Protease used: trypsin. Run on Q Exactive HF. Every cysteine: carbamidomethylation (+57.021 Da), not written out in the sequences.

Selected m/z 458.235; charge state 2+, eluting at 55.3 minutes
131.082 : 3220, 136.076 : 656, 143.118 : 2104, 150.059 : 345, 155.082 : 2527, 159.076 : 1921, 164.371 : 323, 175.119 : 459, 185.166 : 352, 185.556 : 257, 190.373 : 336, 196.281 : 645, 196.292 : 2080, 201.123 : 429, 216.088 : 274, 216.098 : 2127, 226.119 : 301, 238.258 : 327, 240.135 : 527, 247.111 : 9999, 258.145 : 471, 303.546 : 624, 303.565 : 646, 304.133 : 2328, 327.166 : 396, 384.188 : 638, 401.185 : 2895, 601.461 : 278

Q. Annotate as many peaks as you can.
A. y1 +M at 150.059, y2 +P at 247.111, y3 +G at 304.133, y4 +P at 401.185, b2 +SA at 159.076, b3 +G at 216.098, a2 at 131.082, internal PG at 155.082, internal IS at 201.123, internal GIS-H2O at 240.135, internal GIS at 258.145

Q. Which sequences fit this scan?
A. SAGISVPGPM
Match confidence: 0.99

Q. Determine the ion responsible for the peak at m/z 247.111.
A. The peak at m/z 247.111 belongs to y2, i.e. the last 2 residues (PM), charge 1+.

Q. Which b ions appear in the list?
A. b2 and b3.

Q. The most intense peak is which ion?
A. That's y2 at m/z 247.111, in other words the last 2 residues (PM), charge 1+.